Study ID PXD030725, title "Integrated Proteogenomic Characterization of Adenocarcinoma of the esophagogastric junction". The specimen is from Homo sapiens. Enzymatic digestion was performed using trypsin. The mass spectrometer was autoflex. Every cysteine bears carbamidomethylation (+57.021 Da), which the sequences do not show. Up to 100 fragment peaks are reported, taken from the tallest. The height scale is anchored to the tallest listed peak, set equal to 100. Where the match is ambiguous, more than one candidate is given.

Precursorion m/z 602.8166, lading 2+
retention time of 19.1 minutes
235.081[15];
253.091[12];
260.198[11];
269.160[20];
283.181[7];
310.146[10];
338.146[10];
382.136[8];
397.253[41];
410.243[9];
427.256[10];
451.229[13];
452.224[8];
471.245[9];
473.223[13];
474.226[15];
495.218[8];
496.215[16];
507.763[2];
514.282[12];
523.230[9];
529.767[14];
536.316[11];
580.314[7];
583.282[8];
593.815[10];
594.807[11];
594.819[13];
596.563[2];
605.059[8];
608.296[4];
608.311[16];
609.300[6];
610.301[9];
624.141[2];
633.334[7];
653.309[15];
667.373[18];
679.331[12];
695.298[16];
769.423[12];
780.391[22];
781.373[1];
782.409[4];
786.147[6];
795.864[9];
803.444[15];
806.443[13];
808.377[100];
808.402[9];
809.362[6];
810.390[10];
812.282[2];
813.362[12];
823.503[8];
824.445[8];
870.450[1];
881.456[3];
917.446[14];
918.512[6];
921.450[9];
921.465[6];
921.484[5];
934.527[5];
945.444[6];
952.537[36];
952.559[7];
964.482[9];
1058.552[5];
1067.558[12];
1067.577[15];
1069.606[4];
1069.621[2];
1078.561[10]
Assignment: HDELLAEHIK
Posterior probability: 99%
Molecular formula: C53H85N15O17 | Monoisotopic mass: 1203.6248 Da | Error: -5.1 ppm | Cleavages seen: 9 of 9 | Protein match: Integrator complex subunit 3 (INTS3, Q68E01) | Order not shown by the fragments: none
Identified fragments:
b_2-H2O 235.081
b_2 253.091
y_2 260.198
int. AEH 338.146
b_3 382.136
y_3 397.253
int. ELLA 427.256
int. LAEH 451.229
int. DELL 471.245
b_8^2 473.223
b_4 495.218
b_9^2 529.767
y_5-NH3 580.314
precursor-H2O^2 593.815
b_5 608.311
b_6 679.331
a_7 780.391
b_7 808.377
y_7 823.503
a_8 917.446
y_8-H2O 934.527
b_8 945.444
y_8 952.537
y_9 1067.577